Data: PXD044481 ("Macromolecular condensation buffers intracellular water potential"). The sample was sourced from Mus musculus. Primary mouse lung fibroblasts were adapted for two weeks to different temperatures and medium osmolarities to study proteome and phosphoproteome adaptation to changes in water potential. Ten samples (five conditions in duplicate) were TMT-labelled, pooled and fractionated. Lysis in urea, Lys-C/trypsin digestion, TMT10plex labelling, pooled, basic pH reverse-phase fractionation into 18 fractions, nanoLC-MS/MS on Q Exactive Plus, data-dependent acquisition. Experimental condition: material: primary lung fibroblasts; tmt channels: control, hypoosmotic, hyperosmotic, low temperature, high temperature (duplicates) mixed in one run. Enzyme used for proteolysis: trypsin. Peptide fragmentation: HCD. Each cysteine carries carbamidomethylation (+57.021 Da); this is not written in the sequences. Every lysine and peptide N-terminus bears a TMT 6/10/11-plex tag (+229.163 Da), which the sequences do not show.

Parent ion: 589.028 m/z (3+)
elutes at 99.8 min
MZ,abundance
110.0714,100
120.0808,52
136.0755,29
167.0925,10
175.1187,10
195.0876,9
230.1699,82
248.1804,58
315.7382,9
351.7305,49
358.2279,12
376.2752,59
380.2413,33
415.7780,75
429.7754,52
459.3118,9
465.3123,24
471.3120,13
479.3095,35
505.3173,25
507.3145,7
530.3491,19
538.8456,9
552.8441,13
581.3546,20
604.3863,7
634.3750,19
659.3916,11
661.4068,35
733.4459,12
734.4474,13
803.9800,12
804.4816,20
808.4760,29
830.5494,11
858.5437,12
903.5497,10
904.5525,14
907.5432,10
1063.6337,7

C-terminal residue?
Lysine, i.e. K.

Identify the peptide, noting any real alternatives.
KDGVVFGVEK
Match confidence: 90%
Runners-up: none in contention

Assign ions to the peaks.
230.1699 intact tag; 376.2752 y1+; 120.0808 imm(F); 429.7754 b4++; 351.7305 b2++; 479.3095 b5++; 661.4068 y4+; 380.2413 b3++; 808.4760 y5+; 505.3173 y2+; 581.3546 b7++; 552.8441 b6++; 858.5437 b4+; 830.5494 a4+; 907.5432 y6+; 604.3863 y3+; 1063.6337 y8+